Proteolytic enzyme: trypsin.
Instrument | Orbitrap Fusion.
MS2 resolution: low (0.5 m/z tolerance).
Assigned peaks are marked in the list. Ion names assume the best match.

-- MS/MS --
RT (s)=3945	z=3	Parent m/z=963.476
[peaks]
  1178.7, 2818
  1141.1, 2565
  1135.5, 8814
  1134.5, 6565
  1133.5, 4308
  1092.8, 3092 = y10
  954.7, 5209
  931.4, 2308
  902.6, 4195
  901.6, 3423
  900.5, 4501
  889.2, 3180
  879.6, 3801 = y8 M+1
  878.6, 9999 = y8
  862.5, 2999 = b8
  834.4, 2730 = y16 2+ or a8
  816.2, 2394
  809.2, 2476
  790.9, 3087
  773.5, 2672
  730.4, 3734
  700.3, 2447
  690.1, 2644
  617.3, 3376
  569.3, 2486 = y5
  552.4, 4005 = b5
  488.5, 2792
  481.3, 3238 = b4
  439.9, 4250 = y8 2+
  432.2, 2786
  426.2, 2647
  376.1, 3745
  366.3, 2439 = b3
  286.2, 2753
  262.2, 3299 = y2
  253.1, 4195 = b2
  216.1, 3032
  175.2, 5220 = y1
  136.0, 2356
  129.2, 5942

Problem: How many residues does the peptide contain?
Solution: It has 27 residues.

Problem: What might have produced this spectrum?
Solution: DHLDAPNVNM(ox)VTC(cam)GGQATIPIVHAVSR
Estimated probability: 0.99
Could also be: none found